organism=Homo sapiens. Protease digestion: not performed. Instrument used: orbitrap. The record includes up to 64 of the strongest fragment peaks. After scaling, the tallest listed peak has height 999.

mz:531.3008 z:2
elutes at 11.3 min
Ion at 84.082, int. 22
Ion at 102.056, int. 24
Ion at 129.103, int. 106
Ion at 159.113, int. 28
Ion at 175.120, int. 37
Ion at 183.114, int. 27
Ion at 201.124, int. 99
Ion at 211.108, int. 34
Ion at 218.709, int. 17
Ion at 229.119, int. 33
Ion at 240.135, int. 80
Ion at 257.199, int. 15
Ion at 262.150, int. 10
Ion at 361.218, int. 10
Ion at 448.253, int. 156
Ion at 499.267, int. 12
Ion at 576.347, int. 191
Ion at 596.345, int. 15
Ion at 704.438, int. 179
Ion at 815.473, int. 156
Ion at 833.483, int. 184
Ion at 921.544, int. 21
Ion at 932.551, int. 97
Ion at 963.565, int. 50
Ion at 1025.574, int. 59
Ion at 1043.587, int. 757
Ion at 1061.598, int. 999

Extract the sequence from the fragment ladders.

With a charge of 2+, the precursor at m/z 531.3008 amounts to 1060.587 Da as a neutral molecule.

y series, reading in from the C-terminus, initial value water plus a proton (19.018):
y1 175.120: +156.102 = R
y2 262.150: +87.030 = S
y3 361.218: +99.068 = V
y4 448.253: +87.035 = S
y5 576.347: +128.094 = K
y6 704.438: +128.091 = K
y7 833.483: +129.045 = E
y8 932.551: +99.068 = V
Spacing between the final y ion and MH+: 129.04 = E

Answer: the peptide is EVEKKSVSR, with calculated mass 1060.588 Da.

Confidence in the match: very strong, 99%
Explained peaks: 84.082: K-NH3 immonium, 102.056: a1, 175.120: y1, 201.124: a2, 211.108: b2-H2O, 229.119: b2, 262.150: y2, 361.218: y3, 448.253: y4, 576.347: y5, 596.345: b5-H2O, 704.438: y6, 815.473: y7-H2O, 833.483: y7, 932.551: y8, 1061.598: precursor